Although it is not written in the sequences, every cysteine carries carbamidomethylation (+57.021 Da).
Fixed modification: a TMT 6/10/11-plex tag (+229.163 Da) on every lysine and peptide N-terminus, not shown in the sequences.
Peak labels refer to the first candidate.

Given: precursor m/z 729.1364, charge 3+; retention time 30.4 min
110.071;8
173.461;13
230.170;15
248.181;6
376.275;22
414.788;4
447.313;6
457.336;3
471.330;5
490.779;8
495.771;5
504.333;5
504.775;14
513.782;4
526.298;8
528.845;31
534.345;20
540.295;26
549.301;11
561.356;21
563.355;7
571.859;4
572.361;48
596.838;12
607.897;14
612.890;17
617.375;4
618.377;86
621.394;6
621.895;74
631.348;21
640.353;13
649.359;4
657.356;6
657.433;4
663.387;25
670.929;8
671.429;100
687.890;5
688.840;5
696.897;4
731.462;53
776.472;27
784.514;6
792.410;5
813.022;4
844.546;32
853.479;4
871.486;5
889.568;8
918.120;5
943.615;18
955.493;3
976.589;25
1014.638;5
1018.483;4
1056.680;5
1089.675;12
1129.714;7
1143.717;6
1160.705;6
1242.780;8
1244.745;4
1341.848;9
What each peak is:
230.170 cleaved tag
376.275 y1
414.788 b4++
471.330 b5++
504.333 y2
528.845 b6++
561.356 y3
563.355 b7-H2O++
572.361 b7++
612.890 b8-H2O++
618.377 y4
621.895 b8++
671.429 b9++
731.462 y5
784.514 b11++
813.022 b12++
844.546 y6
943.615 y7
1056.680 b6
1129.714 y9
1143.717 b7
1242.780 b8
1244.745 y10
1341.848 b9
Top hit: KGALLDSVVILGGQK - near certain
Modified residues: only the fixed ones; Molecular formula: C91[13C]12H180N21[15N]3O26; Theoretical neutral mass: 2184.3814 Da; Intensity explained: 61%; Backbone bonds with an ion: 11 of 14; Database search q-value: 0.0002; Protein match: Calicin (CCIN, Q13939); Species: Homo sapiens; Residues whose order the peaks leave open: K1-L4

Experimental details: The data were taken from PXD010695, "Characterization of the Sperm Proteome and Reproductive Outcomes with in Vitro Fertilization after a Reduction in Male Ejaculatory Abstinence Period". Origin (species): Homo sapiens. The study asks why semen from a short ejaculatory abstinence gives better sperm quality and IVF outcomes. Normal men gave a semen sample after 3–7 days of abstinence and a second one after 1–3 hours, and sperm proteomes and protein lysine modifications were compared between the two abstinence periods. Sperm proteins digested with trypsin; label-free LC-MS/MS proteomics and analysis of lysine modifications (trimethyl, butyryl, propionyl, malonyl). Experimental condition: material: sperm from semen; clinical group: normal. Enzymatic digestion was performed using trypsin. Note that the data were acquired on Orbitrap Fusion with HCD fragmentation.